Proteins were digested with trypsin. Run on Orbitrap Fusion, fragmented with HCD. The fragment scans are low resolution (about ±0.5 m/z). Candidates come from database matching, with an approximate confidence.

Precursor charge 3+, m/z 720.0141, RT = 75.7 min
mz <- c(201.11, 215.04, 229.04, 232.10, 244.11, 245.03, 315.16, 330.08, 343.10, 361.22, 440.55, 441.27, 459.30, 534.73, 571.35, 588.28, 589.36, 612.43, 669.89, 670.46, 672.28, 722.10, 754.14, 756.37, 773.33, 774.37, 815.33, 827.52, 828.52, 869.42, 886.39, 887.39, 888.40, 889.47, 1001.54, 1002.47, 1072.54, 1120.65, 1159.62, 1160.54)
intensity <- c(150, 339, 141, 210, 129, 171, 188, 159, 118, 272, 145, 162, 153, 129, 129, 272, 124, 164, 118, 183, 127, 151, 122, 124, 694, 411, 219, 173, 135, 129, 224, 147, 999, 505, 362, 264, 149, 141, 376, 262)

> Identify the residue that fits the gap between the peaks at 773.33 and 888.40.
The residue matching the gap of 115.07 is aspartate (D), residue mass 115.03.

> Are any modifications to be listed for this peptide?
No reportable modification.

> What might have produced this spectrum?
1. DVDELNEAISALDGQNLEGR (confidence 0.99)

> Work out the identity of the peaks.
215.04 b2; 232.10 y2; 330.08 b3; 361.22 y3; 459.30 b4; 534.73 b10-H2O 2+; 571.35 y11-H2O 2+ or y5-NH3; 588.28 y5; 589.36 y5 M+1; 672.28 y13 2+; 722.10 b14 2+; 756.37 y7-NH3; 773.33 y7; 774.37 y7 M+1; 815.33 b7; 869.42 b8-NH3; 886.39 b8; 887.39 b8 M+1; 888.40 y8; 889.47 y8 M+1; 1001.54 y9; 1002.47 y9 M+1; 1072.54 y10; 1159.62 y11; 1160.54 y11 M+1

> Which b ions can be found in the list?
b2, b3, b4, b7, b8 and b14.

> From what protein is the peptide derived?
31 kDa ribonucleoprotein, chloroplastic (CP31A, Q04836), residues 294 to 313 (other genes whose proteins hold it: 3).

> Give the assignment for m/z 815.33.
Peak at m/z 815.33, assigned b7: the first 7 residues (DVDELNE), charge 1+.

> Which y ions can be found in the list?
y2, y3, y5, y7, y8, y9, y10, y11 and y13.